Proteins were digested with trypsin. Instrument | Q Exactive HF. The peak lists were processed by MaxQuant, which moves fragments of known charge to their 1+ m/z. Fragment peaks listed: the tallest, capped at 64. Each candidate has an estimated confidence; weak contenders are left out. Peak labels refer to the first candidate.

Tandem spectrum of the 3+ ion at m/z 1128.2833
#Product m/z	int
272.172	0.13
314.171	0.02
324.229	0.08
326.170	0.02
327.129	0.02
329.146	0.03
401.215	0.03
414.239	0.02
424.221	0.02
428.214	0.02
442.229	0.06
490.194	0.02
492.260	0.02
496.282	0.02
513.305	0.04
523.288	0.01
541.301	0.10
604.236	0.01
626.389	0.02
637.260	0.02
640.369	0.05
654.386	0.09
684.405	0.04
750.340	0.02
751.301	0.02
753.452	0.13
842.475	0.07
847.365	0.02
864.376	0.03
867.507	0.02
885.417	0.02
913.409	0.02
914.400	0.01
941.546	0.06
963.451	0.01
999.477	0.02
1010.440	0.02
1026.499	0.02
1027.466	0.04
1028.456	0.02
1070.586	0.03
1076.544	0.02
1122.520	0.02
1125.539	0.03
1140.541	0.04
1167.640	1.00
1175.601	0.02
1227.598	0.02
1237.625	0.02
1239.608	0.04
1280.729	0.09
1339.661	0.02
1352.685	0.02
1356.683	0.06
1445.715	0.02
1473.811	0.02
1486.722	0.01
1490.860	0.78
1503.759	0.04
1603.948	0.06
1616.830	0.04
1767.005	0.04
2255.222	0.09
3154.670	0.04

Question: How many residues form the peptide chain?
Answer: Residues: 31.

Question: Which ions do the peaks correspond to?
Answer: y2 at 272.172, internal-AEI at 314.171, internal-LPL at 324.229, internal-PEV at 326.170, internal-PND at 327.129, b4 at 329.146, y3 at 401.215, a5 at 414.239, b5-H2O at 424.221, b5 at 442.229, internal-PNDY at 490.194, a6 at 513.305, b6-H2O at 523.288, b6 at 541.301, a7 at 626.389, internal-PNDYF at 637.260, b7 at 654.386, y6 at 684.405, b8 at 753.452, y8 at 842.475, y9 at 941.546, y10 at 1070.586, y11 at 1167.640, b12-H2O at 1175.601, y12 at 1280.729, b13-NH3 at 1339.661, b13 at 1356.683, b14-NH3 at 1486.722, y14 at 1490.860, b14 at 1503.759, y15 at 1603.948, b15 at 1616.830, y16 at 1767.005

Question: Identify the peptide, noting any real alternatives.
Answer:
  GAAEIVLVNPNDYFLYLPLLPEVSAGILEPR 99%